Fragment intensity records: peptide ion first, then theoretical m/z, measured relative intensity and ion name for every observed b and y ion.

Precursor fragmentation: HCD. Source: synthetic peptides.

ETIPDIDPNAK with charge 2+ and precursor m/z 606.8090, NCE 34
147.113:40 "y1"
218.150:53 "y2"
231.098:218 "b2"
329.182:3 "y6++"
332.193:38 "y3"
344.182:10 "b3"
429.246:999 "y4"
435.222:361 "y8++"
491.764:14 "y9++"
544.273:121 "y5"
657.357:188 "y6"
772.384:219 "y7"
869.436:842 "y8"
982.520:29 "y9"
1066.505:7 "b10"

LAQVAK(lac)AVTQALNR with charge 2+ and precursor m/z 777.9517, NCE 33
175.119:217 "y1"
185.128:161 "b2"
289.162:86 "y2"
313.187:424 "b3"
402.246:73 "y3"
412.255:111 "b4"
427.261:55 "b8++"
473.283:129 "y4"
483.293:66 "b5"
601.342:152 "y5"
683.409:56 "b6"
702.389:443 "y6"
754.446:34 "b7"
801.458:484 "y7"
872.495:840 "y8"
1072.611:618 "y9"
1143.648:999 "y10"
1242.716:363 "y11"
1370.775:52 "y12"

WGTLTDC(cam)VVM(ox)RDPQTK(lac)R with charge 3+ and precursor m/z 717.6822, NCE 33
175.119:170 "y1"
244.108:160 "b2"
345.156:185 "b3"
351.201:27 "y5++"
375.235:24 "y2"
458.240:12 "b4"
476.283:21 "y3"
486.765:58 "y7++"
560.282:51 "y8++"
604.341:15 "y4"
609.817:79 "y9++"
659.351:59 "y10++"
701.394:999 "y5"
816.421:194 "y6"
834.345:19 "b7"
982.980:141 "y16++"

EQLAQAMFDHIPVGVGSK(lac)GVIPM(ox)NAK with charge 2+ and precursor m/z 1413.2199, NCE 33
258.108:135 "b2"
332.193:218 "y3"
371.193:79 "b3"
576.281:999 "y5"
641.325:81 "b6"
1171.520:430 "b10"
1284.604:339 "b11"
1541.836:118 "y15"

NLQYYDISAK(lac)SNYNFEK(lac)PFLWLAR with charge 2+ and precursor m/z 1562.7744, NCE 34
175.119:394 "y1"
228.134:455 "b2"
246.156:167 "y2"
356.193:722 "b3"
359.240:256 "y3"
519.256:251 "b4"
545.319:267 "y4"
797.346:183 "b6"
902.525:999 "y7"
1102.641:286 "y8"
1856.933:292 "y14"

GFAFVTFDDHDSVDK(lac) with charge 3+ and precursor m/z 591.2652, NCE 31
110.071:676 "y1++"
205.097:925 "b2"
276.134:681 "b3"
334.161:288 "y2"
423.203:270 "b4"
444.191:81 "y7++"
501.704:18 "y8++"
520.261:162 "y4"
522.271:15 "b5"
569.254:50 "b10++"
575.238:61 "y9++"
623.319:125 "b6"
625.762:999 "y10++"
635.288:167 "y5"
670.283:18 "b12++"
675.296:280 "y11++"
770.387:17 "b7"
772.347:72 "y6"
784.349:112 "y13++"
887.374:44 "y7"
1002.401:274 "y8"
1149.469:134 "y9"
1250.517:274 "y10"
1252.527:80 "b11"
1349.586:10 "y11"

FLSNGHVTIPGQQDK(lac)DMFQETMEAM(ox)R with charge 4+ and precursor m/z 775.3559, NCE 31
175.119:999 "y1"
261.160:437 "b2"
322.154:69 "y2"
348.192:131 "b3"
378.195:150 "b7++"
393.191:171 "y3"
442.186:74 "y7++"
485.261:150 "b9++"
506.215:167 "y8++"
522.234:348 "y4"
562.298:57 "b11++"
626.328:119 "b12++"
645.270:54 "y10++"
653.275:419 "y5"
656.315:194 "b6"
754.322:457 "y6"
856.431:496 "b8"
879.730:48 "y22+++"
883.365:554 "y7"
905.442:90 "b16++"
917.744:260 "y23+++"
969.515:783 "b9"
1011.423:143 "y8"
1044.496:55 "b18++"
1123.589:71 "b11"
1158.492:40 "y9"
1379.707:9 "b13"

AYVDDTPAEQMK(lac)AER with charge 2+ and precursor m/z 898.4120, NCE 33
175.119:120 "y1"
235.108:344 "b2"
304.162:28 "y2"
334.176:38 "b3"
375.199:73 "y3"
449.203:20 "b4"
564.230:14 "b5"
566.277:113 "y9++"
575.315:63 "y4"
706.355:61 "y5"
834.414:104 "y6"
963.456:80 "y7"
1034.494:117 "y8"
1131.546:999 "y9"
1232.594:148 "y10"
1347.621:124 "y11"
1462.648:219 "y12"
1561.716:59 "y13"

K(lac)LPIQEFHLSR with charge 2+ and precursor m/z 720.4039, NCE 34
175.119:113 "y1"
262.151:61 "y2"
314.207:97 "b2"
375.235:61 "y3"
411.260:55 "b3"
458.735:36 "y7++"
512.294:86 "y4"
515.277:39 "y8++"
524.344:8 "b4"
563.804:233 "y9++"
620.346:23 "y10++"
659.362:133 "y5"
788.405:134 "y6"
916.464:342 "y7"
1029.548:100 "y8"
1065.573:8 "b8"
1126.600:999 "y9"
1239.684:16 "y10"

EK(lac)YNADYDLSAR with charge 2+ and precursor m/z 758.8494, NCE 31
175.119:501 "y1"
246.156:68 "y2"
330.166:529 "b2"
333.188:218 "y3"
446.272:442 "y4"
478.703:6 "b7++"
493.229:134 "b3"
561.299:278 "y5"
607.272:18 "b4"
694.328:53 "y11++"
724.362:574 "y6"
839.389:549 "y7"
910.427:438 "y8"
1024.469:689 "y9"
1187.533:999 "y10"
1387.649:9 "y11"

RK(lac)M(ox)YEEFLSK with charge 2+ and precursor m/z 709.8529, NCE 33
147.113:472 "y1"
234.145:999 "y2"
347.229:254 "y3"
398.687:96 "b5++"
463.208:158 "b6++"
494.297:153 "y4"
504.260:100 "b3"
536.742:43 "b7++"
623.340:26 "y5"
631.802:60 "y9++"
667.323:100 "b4"
752.383:26 "y6"
796.366:183 "b5"
925.408:756 "b6"
1072.477:657 "b7"
1185.561:340 "b8"
1272.593:136 "b9"

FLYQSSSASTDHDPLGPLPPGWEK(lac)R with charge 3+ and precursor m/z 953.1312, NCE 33
175.119:387 "y1"
261.160:436 "b2"
375.235:135 "y2"
422.719:172 "y6++"
424.223:69 "b3"
471.246:516 "y7++"
504.278:48 "y3"
747.378:97 "y5"
835.936:66 "y14++"
844.431:303 "y6"
941.484:999 "y7"
1066.524:101 "y19++"
1110.040:57 "y20++"
1151.621:247 "y9"
1153.556:268 "y21++"
1208.642:288 "y10"
1217.585:68 "y22++"
1299.117:146 "y23++"
1321.726:141 "y11"
1418.779:477 "y12"
1439.607:64 "b13"
1533.806:62 "y13"

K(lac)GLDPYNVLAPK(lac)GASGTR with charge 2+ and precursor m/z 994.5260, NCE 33
175.119:100 "y1"
258.145:219 "b2"
333.188:16 "y3"
371.229:234 "b3"
420.220:39 "y4"
486.256:375 "b4"
491.257:33 "y5"
548.279:96 "y6"
746.372:52 "b6"
748.395:37 "y7"
828.436:64 "b15++"
845.448:999 "y8"
860.415:36 "b7"
916.485:631 "y9"
959.483:79 "b8"
1029.569:684 "y10"
1072.567:22 "b9"
1128.637:232 "y11"
1143.604:20 "b10"
1242.680:275 "y12"
1405.743:109 "y13"
1502.796:649 "y14"
1617.823:107 "y15"
1787.929:27 "y17"

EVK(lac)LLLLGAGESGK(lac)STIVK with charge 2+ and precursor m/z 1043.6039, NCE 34
147.113:125 "y1"
229.118:100 "b2"
246.181:283 "y2"
429.234:999 "b3"
460.313:141 "y4"
542.318:313 "b4"
547.345:174 "y5"
655.403:287 "b5"
804.483:166 "y7"
891.515:129 "y8"
1077.579:109 "y10"
1205.637:452 "y12"
1318.721:124 "y13"